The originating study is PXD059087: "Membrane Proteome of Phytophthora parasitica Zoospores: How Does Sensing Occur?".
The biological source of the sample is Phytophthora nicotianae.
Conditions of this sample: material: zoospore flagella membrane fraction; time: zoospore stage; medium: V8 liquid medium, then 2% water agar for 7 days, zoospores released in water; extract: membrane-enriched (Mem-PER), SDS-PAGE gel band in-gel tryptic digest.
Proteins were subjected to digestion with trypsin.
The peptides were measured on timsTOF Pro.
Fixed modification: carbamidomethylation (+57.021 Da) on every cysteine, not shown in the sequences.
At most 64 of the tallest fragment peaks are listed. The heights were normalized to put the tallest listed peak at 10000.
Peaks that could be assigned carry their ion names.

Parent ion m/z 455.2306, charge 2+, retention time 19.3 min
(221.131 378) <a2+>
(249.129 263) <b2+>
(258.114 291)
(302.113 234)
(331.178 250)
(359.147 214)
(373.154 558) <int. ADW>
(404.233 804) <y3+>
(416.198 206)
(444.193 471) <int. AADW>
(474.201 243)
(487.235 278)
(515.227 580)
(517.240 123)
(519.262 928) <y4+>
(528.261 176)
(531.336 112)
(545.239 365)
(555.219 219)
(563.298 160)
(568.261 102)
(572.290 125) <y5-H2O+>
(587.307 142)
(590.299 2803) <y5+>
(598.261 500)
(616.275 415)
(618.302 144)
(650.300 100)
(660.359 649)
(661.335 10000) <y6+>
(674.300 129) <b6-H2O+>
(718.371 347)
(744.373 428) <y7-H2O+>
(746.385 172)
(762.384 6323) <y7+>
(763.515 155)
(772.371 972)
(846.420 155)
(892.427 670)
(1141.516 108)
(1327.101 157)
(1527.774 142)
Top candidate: FTAADWAK [99%]
Formula: C43H60N10O12
Theoretical neutral mass: 908.4392 Da
Mass error: +8.2 ppm
Backbone bonds with an ion: 5 of 7
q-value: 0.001
Precursor neutral mass: 908.447 Da